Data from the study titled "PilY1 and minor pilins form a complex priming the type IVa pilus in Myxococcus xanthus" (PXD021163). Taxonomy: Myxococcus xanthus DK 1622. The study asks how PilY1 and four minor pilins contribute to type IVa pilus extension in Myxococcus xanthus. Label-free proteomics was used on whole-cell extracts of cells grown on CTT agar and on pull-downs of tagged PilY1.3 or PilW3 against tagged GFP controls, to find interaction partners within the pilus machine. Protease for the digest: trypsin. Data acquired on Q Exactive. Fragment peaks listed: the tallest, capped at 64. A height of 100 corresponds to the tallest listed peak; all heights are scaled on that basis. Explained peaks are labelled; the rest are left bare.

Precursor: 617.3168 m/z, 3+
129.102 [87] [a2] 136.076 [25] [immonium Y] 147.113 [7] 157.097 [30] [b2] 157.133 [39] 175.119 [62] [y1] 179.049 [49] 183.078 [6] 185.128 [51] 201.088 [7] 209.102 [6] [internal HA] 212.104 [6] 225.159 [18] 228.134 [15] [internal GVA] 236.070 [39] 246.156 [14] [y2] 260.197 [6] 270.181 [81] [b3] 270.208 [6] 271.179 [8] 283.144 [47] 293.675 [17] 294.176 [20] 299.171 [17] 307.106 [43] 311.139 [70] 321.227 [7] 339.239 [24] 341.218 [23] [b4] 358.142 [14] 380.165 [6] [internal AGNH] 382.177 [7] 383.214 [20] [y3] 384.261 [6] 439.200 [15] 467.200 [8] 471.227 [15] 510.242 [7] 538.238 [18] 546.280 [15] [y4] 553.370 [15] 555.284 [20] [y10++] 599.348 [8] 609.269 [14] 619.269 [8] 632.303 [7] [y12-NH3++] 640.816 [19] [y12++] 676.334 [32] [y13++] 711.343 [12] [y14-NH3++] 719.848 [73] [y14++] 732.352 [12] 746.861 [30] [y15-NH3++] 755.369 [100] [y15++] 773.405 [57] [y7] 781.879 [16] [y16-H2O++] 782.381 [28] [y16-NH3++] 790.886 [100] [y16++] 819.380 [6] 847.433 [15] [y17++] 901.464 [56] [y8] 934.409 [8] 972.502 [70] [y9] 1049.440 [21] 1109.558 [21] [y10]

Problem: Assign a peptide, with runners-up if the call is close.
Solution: GVIAASAGNHAQGVAYHAR (confidence 99%)
Another precursor seems to contribute: LADDSLADEER, 2+, precursor 617.28. Ions: b2 185.128; y5 619.269; y6 732.352; y7 819.380; y8 934.409; y9 1049.440